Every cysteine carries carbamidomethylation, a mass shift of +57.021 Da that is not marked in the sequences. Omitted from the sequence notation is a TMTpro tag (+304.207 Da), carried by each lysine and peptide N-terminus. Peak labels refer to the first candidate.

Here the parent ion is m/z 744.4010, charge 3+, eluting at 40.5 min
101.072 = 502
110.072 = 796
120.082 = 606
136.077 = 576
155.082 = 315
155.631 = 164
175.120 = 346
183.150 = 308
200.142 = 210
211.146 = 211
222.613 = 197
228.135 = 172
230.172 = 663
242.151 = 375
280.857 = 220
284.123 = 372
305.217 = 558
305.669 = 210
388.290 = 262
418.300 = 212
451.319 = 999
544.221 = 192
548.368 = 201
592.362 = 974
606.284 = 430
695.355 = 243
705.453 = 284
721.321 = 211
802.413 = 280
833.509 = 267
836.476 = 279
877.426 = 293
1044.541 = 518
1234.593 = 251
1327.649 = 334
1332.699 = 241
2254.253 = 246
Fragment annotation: [(175.120, "y1"), (606.284, "y5"), (721.321, "y6"), (1044.541, "y9"), (1327.649, "y12"), (592.362, "b3"), (705.453, "b4"), (833.509, "b5"), (284.123, "internal PGE"), (101.072, "Imm-Q"), (305.217, "cleaved tag")]
Top candidate: SVTIQAPGEPLLDNESTR
Confidence: 0.90
Modified residues: only the fixed ones; Elemental formula: C89[13C]7H160N24[15N]2O34; Matched intensity: 35%; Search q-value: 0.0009; Protein match: Vang-like protein 2 (Vangl2, Q91ZD4); Taxon: Mus musculus; Neutral mass: 2230.181 Da

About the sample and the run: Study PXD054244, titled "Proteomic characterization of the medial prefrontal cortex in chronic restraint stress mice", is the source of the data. Derived from Mus musculus. Recorded for this sample: material: medial prefrontal cortex. Peptides were produced with trypsin as the protease. Source instrument: Orbitrap Fusion Lumos.